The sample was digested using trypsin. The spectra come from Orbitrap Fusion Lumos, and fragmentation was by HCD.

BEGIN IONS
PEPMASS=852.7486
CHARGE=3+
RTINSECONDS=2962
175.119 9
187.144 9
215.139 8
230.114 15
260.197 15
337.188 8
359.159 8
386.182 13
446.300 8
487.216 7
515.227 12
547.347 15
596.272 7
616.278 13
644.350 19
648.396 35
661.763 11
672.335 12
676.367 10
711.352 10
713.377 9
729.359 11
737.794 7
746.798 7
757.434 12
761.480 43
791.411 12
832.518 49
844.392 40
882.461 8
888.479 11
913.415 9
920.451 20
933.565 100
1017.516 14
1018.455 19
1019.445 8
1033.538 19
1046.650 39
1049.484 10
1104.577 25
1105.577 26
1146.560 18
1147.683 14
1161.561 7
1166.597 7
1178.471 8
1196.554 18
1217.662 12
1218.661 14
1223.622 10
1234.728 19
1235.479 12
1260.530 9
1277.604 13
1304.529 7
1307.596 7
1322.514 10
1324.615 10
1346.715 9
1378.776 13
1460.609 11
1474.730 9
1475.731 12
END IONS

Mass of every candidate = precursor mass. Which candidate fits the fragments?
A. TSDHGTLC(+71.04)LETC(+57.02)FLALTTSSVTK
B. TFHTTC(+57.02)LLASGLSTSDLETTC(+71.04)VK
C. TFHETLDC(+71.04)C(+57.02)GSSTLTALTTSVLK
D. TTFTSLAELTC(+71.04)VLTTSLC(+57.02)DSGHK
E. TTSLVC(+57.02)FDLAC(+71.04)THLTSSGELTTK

The answer is C, TFHETLDC(+71.04)C(+57.02)GSSTLTALTTSVLK. Matched b and y ions: 0 for A, 1 for B, 20 for C, 0 for D and 0 for E.

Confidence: strong
Fragment assignments:
215.139  y4-NH3^2+
260.197  y2
386.182  b3
446.300  y4
515.227  b4
547.347  y5
616.278  b5
648.396  y6
661.763  b11^2+
711.352  b6-H2O
729.359  b6
746.798  b13-H2O^2+
761.480  y7
832.518  y8
844.392  b7
933.565  y9
1046.650  y10
1147.683  y11
1178.471  b9
1196.554  b22-H2O^2+
1234.728  y12
1235.479  b10
1322.514  b11
1378.776  y14